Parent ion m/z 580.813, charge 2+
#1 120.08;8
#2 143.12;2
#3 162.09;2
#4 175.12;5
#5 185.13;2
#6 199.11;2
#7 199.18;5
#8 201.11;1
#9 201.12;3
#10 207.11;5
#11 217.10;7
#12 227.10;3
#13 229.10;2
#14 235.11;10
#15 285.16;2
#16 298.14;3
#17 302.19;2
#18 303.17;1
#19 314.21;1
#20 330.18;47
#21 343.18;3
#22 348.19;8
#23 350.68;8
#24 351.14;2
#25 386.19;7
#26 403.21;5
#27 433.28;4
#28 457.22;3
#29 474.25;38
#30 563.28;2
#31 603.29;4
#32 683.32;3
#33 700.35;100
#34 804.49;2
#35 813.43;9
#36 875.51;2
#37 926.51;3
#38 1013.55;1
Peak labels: 175.12 y1 +R | 403.21 y3 +PM | 474.25 y4 +A | 603.29 y5 +E | 700.35 y6 +P | 350.68 y6(2+) | 813.43 y7 +I | 926.51 y8 +I | 1013.55 y9 +S | 235.11 b2 +FS | 348.19 b3 +I | 386.19 y3-17 | 457.22 y4-17 | 683.32 y6-17 | 217.10 b2-18 | 330.18 b3-18 | 207.11 a2 | 199.11 internal PE-28 | 201.11 internal PM-28 | 201.12 internal SI | 227.10 internal PE | 229.10 internal PM | 298.14 internal PEA | 314.21 internal SII | 120.08 Imm-F
Putative peptide: FSIIPEAPMR
Assignment confidence: very high, 99%
PTMs: none
Elemental formula: C53H85N13O14S
Calculated mass: 1159.6060 Da
Backbone bonds with an ion: 8 of 9
Measured neutral mass: 1159.611 Da
Order taken from the database: P8-M9

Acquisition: Origin (species): Homo sapiens. Spectra were acquired by HCD fragmentation.